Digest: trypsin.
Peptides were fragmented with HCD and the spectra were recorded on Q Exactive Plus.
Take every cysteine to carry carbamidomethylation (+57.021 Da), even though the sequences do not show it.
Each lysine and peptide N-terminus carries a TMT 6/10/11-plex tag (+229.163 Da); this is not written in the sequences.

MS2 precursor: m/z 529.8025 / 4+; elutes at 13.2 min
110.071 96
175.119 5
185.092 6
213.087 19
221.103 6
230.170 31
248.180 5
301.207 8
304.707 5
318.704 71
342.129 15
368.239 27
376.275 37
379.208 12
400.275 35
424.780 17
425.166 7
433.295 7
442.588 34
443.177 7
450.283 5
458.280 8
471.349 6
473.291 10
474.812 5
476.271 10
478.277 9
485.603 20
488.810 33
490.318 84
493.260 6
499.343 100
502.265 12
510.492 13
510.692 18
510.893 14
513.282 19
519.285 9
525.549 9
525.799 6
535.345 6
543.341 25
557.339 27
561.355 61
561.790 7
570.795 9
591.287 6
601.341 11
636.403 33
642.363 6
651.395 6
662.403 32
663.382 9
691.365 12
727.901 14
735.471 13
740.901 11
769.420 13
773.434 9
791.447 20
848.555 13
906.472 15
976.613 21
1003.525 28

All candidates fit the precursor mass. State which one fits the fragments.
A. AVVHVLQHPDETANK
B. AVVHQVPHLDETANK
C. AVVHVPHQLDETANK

Pick A, AVVHVLQHPDETANK.

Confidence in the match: 99%
Fragment ions: {"immonium H": 110.071, "int PD-28": 185.092, "int PD": 213.087, "cleaved tag": 230.170, "b1": 301.207, "b4^2": 318.704, "int PDE": 342.129, "b5^2": 368.239, "y1": 376.275, "int LQH": 379.208, "b2": 400.275, "b6^2": 424.780, "b10^3": 442.588, "int PDET": 443.177, "a3": 471.349, "y2-17": 473.291, "int HVLQ": 478.277, "b11^3": 485.603, "b7^2": 488.810, "y2": 490.318, "y7-18^2": 493.260, "b3": 499.343, "y7^2": 502.265, "b12^3": 519.285, "parent-17^4": 525.549, "parent-17^4+i": 525.799, "y3-18": 543.341, "b8^2": 557.339, "y3": 561.355, "y8-18^2": 561.790, "y8^2": 570.795, "b4": 636.403, "y4": 662.403, "b10^2": 663.382, "y10^2": 691.365, "b11^2": 727.901, "b5": 735.471, "y11^2": 740.901, "b12-18^2": 769.420, "y5-18": 773.434, "y5": 791.447, "b6": 848.555, "y6": 906.472, "b7": 976.613, "y7": 1003.525}